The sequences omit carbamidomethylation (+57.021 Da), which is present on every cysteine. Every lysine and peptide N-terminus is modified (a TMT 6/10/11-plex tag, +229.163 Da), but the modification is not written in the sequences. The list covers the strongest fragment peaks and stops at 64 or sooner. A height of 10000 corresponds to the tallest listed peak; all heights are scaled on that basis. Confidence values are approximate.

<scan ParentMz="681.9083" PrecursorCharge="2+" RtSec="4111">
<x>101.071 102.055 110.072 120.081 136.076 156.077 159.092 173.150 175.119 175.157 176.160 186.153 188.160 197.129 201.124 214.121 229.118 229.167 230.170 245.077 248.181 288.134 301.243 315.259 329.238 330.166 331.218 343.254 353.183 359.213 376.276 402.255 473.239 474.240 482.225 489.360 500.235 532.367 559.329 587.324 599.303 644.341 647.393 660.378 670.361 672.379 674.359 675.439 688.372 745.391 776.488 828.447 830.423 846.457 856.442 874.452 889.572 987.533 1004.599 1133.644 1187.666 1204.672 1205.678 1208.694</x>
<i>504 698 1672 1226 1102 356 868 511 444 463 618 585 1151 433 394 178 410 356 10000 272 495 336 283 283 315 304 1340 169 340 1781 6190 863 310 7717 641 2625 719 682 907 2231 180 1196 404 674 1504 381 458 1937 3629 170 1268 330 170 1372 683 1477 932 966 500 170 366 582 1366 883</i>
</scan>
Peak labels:
* 230.170 = intact tag
* 474.240 = b2
* 376.276 = y1
* 688.372 = b4
* 489.360 = y2
* 587.324 = b3
* 675.439 = y3
* 359.213 = b1
* 670.361 = b4-H2O
* 874.452 = b5
* 846.457 = a5
* 331.218 = a1
* 776.488 = y4
* 987.533 = b6
* 889.572 = y5
* 559.329 = a3
* 159.092 = imm. W
* 102.055 = imm. E
* 856.442 = b5-H2O
* 660.378 = a4
* 1004.599 = y6
* 229.118 = internal DL
* 201.124 = internal DL-CO
* 288.134 = internal TW
* 330.166 = internal DLT
Peptide matches:
  EDLTWLK	99%
Modified residues: only the fixed ones
Precursor error: +4.4 ppm
Bond coverage: 6 of 6
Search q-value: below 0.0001
Taxon: Mus musculus
Measured neutral mass: 1361.802 Da

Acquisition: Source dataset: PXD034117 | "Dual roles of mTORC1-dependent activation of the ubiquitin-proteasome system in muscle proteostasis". The sample material stems from Mus musculus. The sample: material: skeletal muscle. Enzymatic digestion was performed using trypsin. Recorded on Q Exactive HF.